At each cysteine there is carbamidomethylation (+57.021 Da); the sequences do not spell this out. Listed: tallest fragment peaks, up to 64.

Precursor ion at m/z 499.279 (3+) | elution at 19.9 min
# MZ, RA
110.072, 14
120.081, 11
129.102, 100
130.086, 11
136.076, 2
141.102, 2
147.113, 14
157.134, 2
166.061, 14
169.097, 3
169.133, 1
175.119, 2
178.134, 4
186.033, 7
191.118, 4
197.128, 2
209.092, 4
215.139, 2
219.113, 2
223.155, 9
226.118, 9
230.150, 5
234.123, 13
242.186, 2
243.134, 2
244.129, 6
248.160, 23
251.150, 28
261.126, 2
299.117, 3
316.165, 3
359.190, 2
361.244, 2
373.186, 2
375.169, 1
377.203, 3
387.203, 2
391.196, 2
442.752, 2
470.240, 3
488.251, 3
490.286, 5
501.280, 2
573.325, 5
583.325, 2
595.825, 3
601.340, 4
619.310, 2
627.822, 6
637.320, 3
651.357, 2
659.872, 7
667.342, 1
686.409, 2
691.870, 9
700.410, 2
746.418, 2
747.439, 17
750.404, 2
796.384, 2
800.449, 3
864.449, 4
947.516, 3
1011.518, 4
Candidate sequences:
* IKDKFNLM[Oxidation]LETK (confidence 99%)
Molecular formula: C67H114N16O20S
Calculated mass: 1494.8116 Da
Bond coverage: 10 of 11
Source protein: Dihydrolipoyl dehydrogenase (lpdA, B6ELF5)
Protein positions: 226-237
Residues whose order the peaks leave open: D3-K4
Peaks accounted for:
  129.102 y1-H2O
  248.160 y2
  147.113 y1
  120.081 imm(F)
  130.086 y1-NH3
  691.870 y11^2
  659.872 y11-CH4SO^2
  627.822 y10^2
  490.286 y4
  230.150 y2-H2O
  573.325 y5-CH4SO
  1011.518 y8
  864.449 y7
  947.516 y8-CH4SO
  637.320 y5
  595.825 y10-CH4SO^2
  800.449 y7-CH4SO
  377.203 y3
  488.251 NLM[Oxidation]L internal
  391.196 DKF internal
  359.190 y3-H2O
  242.186 b2
  746.418 b6
  686.409 y6-CH4SO
  619.310 y5-H2O
  750.404 y6
  375.169 NLM[Oxidation] internal

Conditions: The specimen is from Aliivibrio salmonicida LFI1238. Protease for the digest: trypsin. Spectra from Q Exactive, fragmentation method HCD.